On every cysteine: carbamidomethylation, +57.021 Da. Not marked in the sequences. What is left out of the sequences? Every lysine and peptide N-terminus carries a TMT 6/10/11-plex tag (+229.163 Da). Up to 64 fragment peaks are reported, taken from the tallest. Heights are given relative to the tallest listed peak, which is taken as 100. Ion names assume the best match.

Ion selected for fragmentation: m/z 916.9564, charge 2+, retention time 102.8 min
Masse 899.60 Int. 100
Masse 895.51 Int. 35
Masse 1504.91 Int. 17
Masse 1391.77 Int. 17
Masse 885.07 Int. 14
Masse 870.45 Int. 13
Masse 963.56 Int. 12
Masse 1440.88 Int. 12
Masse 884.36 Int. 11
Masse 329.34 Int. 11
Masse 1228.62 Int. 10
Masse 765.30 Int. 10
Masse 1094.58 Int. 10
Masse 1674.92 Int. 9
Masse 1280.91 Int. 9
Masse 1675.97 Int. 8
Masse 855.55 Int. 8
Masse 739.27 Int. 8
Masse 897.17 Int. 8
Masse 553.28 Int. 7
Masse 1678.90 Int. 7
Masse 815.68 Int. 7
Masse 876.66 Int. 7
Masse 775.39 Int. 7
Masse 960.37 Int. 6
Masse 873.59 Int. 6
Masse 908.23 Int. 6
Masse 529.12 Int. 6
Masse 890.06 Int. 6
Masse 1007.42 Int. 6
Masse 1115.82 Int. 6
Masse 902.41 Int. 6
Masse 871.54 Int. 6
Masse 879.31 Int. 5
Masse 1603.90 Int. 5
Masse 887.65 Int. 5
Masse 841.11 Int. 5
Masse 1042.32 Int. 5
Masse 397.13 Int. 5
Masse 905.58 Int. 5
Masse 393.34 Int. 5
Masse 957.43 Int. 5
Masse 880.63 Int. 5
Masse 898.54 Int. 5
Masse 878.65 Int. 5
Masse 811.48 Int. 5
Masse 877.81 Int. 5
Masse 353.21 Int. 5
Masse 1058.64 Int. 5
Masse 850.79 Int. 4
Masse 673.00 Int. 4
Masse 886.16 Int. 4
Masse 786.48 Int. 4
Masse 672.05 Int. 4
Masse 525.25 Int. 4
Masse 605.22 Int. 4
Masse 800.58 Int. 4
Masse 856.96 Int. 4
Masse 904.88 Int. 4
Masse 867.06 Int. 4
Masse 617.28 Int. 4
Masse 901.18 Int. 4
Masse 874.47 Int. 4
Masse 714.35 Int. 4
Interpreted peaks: {"y3": 329.34, "b1": 393.34, "a2": 525.25, "b2": 553.28, "y5": 605.22, "b3": 739.27, "y7": 775.39, "b4": 870.45, "b4 isotope": 871.54, "y8": 876.66, "y8 isotope": 877.81, "b5": 957.43, "y9": 963.56, "b6": 1058.64, "y10": 1094.58, "b8": 1228.62, "y11": 1280.91, "b9": 1391.77, "y12": 1440.88, "b10": 1504.91}
Best candidate: YCWMSTGLYIPGR
P(correct): 99%
Modified residues: only the fixed ones
Mass error: +1.6 ppm
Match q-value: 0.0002
Protein's organism: Homo sapiens
Order not shown by the fragments: G7-L8, P11-R13

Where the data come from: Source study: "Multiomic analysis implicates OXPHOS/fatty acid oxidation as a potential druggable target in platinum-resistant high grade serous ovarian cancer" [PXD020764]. Organism of origin: Homo sapiens. Sample details: material: cells; health: high grade serous ovarian cancer; extract: acetyl-lysine peptide enrichment (acetylome); multiplexed conditions: cell line pairs (platinum-sensitive and resistant), carboplatin 8 h, 24 h or vehicle, plus bridge channel. Proteins were subjected to digestion with trypsin. Fragmentation by CID; spectra measured on Orbitrap Fusion. Fragments were measured at unit resolution, so match them within 0.5 m/z.